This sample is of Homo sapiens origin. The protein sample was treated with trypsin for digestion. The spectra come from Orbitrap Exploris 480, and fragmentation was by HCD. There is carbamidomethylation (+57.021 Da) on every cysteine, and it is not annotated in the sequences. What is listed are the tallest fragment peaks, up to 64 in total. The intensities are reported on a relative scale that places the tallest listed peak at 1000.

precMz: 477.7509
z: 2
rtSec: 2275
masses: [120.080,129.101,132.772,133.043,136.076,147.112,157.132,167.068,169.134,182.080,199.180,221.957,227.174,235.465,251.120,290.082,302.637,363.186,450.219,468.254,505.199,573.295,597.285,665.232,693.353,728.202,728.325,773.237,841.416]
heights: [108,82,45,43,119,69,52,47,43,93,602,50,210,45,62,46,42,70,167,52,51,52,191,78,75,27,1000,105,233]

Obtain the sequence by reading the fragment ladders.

Precursor m/z 477.7509, charge 2+, neutral mass 953.487 Da.

y series read C-terminus first; origin at water plus a proton (19.018):
y1 147.112: +128.094 = K
y3 363.186: +216.074 = maybe D + T, or E + S; order not shown
y4 450.219: +87.033 = S
y5 597.285: +147.066 = F
y6 728.325: +131.040 = M
y7 841.416: +113.091 = L/I
Remaining mass between the last y ion and MH+: 113.08 = L/I

Series: b; read from: N-terminus; start: a proton (1.007):
b2 227.174: +226.167 = a gap consistent with L/I + L/I
b? 693.353: +466.179 = an open gap
Subtract the last b ion from the whole peptide (MH+, less water): 243.13 = maybe D + K, or R + S; order not shown

Across the two ladders, b 693.353 to the complement of y 363.186: 101.04 = T
Across the two ladders, b 693.353 to the complement of y 147.112: 115.04 = D

Sequence matched: IIMFSTDK (theoretical mass 953.489 Da). Telling L from I takes more than these masses.

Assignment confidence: 0.99
Fragment annotation:
147.11 → y1
363.19 → y3
450.22 → y4
597.29 → y5
728.33 → y6
841.42 → y7
227.17 → b2
693.35 → b6
129.10 → y1-H2O
199.18 → a2
120.08 → imm(F)